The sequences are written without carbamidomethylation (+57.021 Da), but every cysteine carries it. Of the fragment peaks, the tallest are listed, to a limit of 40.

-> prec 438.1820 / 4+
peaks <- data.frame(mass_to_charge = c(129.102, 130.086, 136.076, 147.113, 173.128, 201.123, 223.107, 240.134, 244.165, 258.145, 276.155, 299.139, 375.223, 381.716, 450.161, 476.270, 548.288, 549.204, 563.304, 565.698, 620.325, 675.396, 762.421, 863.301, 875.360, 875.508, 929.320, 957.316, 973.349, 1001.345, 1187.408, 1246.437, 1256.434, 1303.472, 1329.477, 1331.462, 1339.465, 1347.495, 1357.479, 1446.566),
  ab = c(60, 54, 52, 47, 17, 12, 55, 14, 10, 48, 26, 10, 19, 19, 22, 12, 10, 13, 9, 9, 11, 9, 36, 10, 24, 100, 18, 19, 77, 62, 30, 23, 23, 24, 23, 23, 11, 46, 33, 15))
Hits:
1. SYSCQVTHEGSTVEK with a calcium ion in place of two protons (+37.947 Da) (unlocalised) - 40%
Neutral mass: 1748.699 Da
Annotation: y1 = 147.113 | y2 = 276.155 | y3 = 375.223 | y4 = 476.270 | y5 = 563.304 | y6 = 620.325 | b9²⁺ = 565.698 | b10 = 1187.408 | y1-H2O = 129.102 | y1-NH3 = 130.086 | y2-H2O = 258.145 | b11-H2O = 1256.434 | b12-H2O = 1357.479 | a2 = 223.107 | precursor²⁺ = 875.360 | imm Y = 136.076

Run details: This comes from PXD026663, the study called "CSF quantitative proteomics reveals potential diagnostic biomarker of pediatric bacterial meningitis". Sample organism: Homo sapiens. Sample details: material: cerebrospinal fluid. Peptides were generated by digestion with trypsin. The measurements were made on Q Exactive. Fragment peaks have been charge-reduced to 1+ wherever their charge could be determined.